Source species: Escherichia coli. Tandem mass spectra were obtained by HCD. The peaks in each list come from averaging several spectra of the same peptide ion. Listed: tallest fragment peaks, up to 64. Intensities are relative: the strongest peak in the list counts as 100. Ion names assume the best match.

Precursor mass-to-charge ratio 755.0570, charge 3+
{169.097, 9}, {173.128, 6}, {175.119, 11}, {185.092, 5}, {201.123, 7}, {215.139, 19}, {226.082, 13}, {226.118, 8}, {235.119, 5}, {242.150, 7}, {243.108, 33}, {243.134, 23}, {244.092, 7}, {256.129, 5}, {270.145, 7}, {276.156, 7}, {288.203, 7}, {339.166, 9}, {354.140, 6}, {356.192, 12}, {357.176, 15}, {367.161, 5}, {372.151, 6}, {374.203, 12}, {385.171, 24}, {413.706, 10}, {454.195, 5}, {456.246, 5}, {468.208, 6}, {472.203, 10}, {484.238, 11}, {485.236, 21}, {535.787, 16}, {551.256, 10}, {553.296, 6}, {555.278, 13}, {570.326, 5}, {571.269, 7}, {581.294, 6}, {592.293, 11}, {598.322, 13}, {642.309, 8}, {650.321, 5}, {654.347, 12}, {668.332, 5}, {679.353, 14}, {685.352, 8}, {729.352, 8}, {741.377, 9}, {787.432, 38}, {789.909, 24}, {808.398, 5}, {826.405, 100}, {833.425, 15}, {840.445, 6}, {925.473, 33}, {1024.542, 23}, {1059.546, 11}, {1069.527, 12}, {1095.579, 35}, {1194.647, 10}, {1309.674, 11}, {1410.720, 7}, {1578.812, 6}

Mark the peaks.
- y2+, 276.156
- y6+, 592.293
- y7+, 729.352
- y8+, 826.405
- y8++, 413.706
- y9+, 925.473
- y10+, 1024.542
- y11+, 1095.579
- y12+, 1194.647
- y13+, 1309.674
- y14+, 1410.720
- y15++, 741.377
- y16+, 1578.812
- y16++, 789.909
- y17++, 833.425
- b2+, 243.134
- b3+, 357.176
- b4+, 485.236
- b5+, 598.322
- b6+, 685.352
- y8-H2O+, 808.398
- b3-H2O+, 339.166
- b4-NH3+, 468.208
- b5-NH3+, 581.294
- a2+, 215.139
- a5+, 570.326
- PA internal, 169.097
- LS-CO internal, 173.128
- SP internal, 185.092
- LS internal, 201.123
- EN-H2O internal, 226.082
- PH internal, 235.119
- QL internal, 242.150
- NQ internal, 243.108
- EN internal, 244.092
- SPA internal, 256.129
- PAT internal, 270.145
- ENQ-H2O internal, 354.140
- NQL internal, 356.192
- ENQ internal, 372.151
- PATD internal, 385.171
- PATDV internal, 484.238
- PHSSAA internal, 551.256
- PATDVA internal, 555.278

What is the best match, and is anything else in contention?
LENQLSPATDVAVVPHSSAAKE
Confidence in the match: almost certain, 99%